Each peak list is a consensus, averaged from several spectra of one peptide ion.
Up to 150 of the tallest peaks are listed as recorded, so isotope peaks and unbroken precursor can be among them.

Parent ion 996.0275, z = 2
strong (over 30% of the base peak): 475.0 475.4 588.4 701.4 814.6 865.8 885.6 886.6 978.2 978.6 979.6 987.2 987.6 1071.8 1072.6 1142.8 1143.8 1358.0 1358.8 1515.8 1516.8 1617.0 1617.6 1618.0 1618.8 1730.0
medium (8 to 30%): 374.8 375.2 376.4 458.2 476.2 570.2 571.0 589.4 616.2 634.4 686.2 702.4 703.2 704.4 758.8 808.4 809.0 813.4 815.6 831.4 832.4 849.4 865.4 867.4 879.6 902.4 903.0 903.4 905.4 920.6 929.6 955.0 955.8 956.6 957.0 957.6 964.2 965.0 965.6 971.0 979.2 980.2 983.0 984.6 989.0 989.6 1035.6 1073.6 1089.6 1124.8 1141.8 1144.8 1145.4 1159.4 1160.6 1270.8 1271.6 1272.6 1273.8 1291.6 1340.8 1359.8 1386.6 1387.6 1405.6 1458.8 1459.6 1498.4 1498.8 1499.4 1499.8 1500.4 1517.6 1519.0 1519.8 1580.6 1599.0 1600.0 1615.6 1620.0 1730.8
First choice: NM[+15.9949]ITGTSQADAALLIVSAAK (very strong, 99%)
Bond coverage: 15 of 19
Order not fixed by the main ion series: N1-M2, S17-K20
Peak annotations: y4 = 376.4, y5 +V = 475.4, y6 +I = 588.4, y7 +L = 701.4, y8 +L = 814.6, y9 +A = 885.6, y10 +A = 956.6, y11 +D = 1071.8, y12 +A = 1142.8, y13 +Q = 1270.8, y14 +S = 1358.0, y15 +T = 1458.8, y16 +G = 1515.8, y17 +T = 1617.0, y17^2 = 809.0, y18 +I = 1730.0, y18^2 = 865.8, b3 +NM[+15.9949]I = 375.2, b6 +TGT = 634.4, b8 +SQ = 849.4, b9 +A = 920.6, b10 +D = 1035.6, y14-NH3 = 1340.8, b6-H2O = 616.2, b7-NH3 = 704.4, b8-H2O = 831.4, b9-H2O = 902.4, b14-NH3 = 1386.6, b15-NH3 = 1499.8, b4-H2O or y5-NH3 = 458.2, b15-H2O or y16-NH3 = 1498.8, precursor-H2O^2 = 987.2, y8 iso1 = 815.6, y14 iso1 = 1358.8, b14-NH3 iso1 = 1387.6, y18 iso1 = 1730.8

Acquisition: Sample organism: Danio rerio. The fragmentation method was CID. Fragments were measured at unit resolution, so match them within 0.5 m/z.